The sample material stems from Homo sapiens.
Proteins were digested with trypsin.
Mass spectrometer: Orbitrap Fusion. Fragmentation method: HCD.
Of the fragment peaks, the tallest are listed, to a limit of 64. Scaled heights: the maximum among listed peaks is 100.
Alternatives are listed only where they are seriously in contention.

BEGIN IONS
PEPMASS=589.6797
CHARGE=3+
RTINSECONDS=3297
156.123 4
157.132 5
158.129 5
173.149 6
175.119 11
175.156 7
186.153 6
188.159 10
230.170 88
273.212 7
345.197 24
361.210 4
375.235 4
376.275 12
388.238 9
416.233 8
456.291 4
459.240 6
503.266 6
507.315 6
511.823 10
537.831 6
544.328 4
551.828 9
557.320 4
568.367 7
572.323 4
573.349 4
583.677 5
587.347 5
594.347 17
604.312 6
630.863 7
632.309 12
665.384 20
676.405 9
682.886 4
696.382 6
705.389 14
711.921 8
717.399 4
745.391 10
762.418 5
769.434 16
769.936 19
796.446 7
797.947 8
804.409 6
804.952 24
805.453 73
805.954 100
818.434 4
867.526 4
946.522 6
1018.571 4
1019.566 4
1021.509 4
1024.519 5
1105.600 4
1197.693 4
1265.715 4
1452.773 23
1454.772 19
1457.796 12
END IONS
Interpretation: (+229.16)-DASELK(+229.16)ASMK(+229.16) 0.99
Share of listed intensity explained: 38%
Bonds covered: 9 of 9
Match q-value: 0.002
Order not fixed by the main ion series: none
Fragment assignments: 230.170 is whole tag, 345.197 is b1, 376.275 is y1, 388.238 is a2, 416.233 is b2, 503.266 is b3, 507.315 is y2, 511.823 is y5++, 551.828 is b6++, 568.367 is y6++, 583.677 is prec-H2O+++, 587.347 is b7++, 594.347 is y3, 604.312 is a4, 630.863 is b8++, 632.309 is b4, 665.384 is y4, 676.405 is y8++, 696.382 is b9++, 711.921 is y9++, 717.399 is a5, 745.391 is b5